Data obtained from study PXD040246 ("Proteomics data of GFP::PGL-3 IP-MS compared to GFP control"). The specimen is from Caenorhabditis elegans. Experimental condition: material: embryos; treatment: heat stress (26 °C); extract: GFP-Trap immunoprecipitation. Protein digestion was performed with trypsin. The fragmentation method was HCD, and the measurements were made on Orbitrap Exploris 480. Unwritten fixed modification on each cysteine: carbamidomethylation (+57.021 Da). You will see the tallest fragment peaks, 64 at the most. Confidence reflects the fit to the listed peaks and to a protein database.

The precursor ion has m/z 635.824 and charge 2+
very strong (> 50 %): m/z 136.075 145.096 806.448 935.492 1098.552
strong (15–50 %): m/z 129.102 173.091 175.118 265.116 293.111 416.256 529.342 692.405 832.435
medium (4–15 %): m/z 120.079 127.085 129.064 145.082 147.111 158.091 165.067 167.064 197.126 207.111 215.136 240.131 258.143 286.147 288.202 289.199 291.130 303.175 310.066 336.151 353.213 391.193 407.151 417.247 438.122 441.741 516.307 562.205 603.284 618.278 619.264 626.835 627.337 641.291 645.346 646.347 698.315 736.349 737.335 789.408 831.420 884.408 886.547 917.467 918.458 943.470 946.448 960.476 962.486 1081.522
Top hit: TAYENYLLQR (confidence 99%)
Matched intensity: 64%
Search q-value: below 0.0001
Observed mass: 1269.633 Da
Assignments:
* 136.08 = Y immonium
* 806.45 = y6
* 145.10 = a2
* 935.49 = y7
* 1098.55 = y8
* 173.09 = b2
* 175.12 = y1
* 529.34 = y4
* 692.41 = y5
* 416.26 = y3
* 265.12 = internal YE-CO
* 293.11 = internal YE
* 303.18 = y2
* 336.15 = b3
* 918.46 = y7-NH3
* 407.15 = internal YEN
* 286.15 = y2-NH3
* 1081.52 = y8-NH3
* 158.09 = y1-NH3
* 391.19 = internal NYL